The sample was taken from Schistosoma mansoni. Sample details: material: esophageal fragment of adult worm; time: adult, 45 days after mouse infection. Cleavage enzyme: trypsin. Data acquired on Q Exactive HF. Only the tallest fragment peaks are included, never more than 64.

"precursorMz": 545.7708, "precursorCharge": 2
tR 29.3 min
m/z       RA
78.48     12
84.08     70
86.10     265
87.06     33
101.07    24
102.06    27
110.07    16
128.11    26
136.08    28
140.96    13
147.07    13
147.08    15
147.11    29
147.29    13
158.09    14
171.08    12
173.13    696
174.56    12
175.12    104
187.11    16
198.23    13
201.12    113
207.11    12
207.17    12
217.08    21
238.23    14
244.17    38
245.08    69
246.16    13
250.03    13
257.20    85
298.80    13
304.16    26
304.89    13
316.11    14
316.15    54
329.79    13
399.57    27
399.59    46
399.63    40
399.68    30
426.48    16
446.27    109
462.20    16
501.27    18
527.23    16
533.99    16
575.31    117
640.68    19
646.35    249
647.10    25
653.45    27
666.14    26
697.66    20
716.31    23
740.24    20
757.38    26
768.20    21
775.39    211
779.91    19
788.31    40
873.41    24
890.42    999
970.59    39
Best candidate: SIDEAETVAR
ID confidence: 99%
Not ruled out: none in contention
Molecular formula: C44H75N13O19
Precursor error: -2.9 ppm
Matched intensity: 74%
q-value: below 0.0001
Protein: Laminin subunit alpha-1 (A0A5K4FDV5)
Residues: 2370-2379
Precursor neutral mass: 1089.527 Da
Fragment matches:
y(1): 175.12
y(2): 246.16
y(4): 446.27
y(5): 575.31
y(6): 646.35
y(7): 775.39
y(8): 890.42
b(2): 201.12
b(3): 316.15
y(1)-17: 158.09
y(7)-18: 757.38
a(2): 173.13
int DE-28: 217.08
int DE: 245.08
int DEA: 316.11
imm(L/I): 86.10
imm(E): 102.06